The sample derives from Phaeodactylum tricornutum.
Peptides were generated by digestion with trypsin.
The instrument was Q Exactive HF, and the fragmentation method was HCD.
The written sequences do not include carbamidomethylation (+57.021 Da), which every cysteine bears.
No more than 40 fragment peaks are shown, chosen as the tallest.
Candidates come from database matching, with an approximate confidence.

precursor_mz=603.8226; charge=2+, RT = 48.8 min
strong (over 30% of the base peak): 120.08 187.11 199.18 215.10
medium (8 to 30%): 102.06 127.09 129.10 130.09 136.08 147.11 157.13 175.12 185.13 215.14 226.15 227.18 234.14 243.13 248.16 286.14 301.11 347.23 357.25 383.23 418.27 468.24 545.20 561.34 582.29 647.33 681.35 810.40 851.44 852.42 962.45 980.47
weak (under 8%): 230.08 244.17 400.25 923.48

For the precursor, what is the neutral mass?
1205.631 Da; that is (m/z − 1.00728) times 2.

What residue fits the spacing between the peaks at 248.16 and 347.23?
With a residue mass of 99.07, valine (V) matches the gap of 99.07.

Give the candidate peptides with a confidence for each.
LLEGFNDAVTK
Est. probability: 99%
Other candidates: none close

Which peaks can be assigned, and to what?
y1 +K	147.11
y2 +T	248.16
y3 +V	347.23
y4 +A	418.27
y6 +ND	647.33
y9 +EGF	980.47
b2 +LL	227.18
y1-H2O	129.10
y1-NH3	130.09
y4-H2O	400.25
y9-H2O	962.45
a2	199.18
internal DAV	286.14
internal NDA	301.11
Imm-E	102.06
Imm-F	120.08